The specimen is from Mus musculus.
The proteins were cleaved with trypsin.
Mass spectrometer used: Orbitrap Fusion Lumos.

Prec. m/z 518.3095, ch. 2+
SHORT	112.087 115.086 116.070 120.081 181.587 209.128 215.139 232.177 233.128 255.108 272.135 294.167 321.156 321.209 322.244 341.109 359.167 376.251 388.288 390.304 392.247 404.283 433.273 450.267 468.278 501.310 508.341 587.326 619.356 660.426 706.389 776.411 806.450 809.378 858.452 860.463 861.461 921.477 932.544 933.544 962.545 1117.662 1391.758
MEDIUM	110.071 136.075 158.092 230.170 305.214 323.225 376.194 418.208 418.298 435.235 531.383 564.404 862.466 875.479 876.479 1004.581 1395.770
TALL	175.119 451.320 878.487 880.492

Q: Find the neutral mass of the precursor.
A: Neutral mass: 1034.604 Da; formula: (m/z − 1.00728) × 2.

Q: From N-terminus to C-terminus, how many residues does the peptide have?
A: The peptide has 7 residues.

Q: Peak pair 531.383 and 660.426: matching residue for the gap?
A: The separation is 129.043, consistent with glutamate (E) at residue mass 129.043.

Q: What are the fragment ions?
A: 175.119 [y1], 376.194 [y4], 418.298 [b1], 531.383 [b2], 660.426 [b3], 158.092 [y1-NH3], 359.167 [y4-NH3], 390.304 [a1], 112.087 [imm R-NH3], 305.214 [cleaved tag]

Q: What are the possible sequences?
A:
  (tmtpro)-ILEGGSR, probable, 85%

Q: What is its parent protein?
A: Supervillin (Svil, Q8K4L3), residues 389 to 395.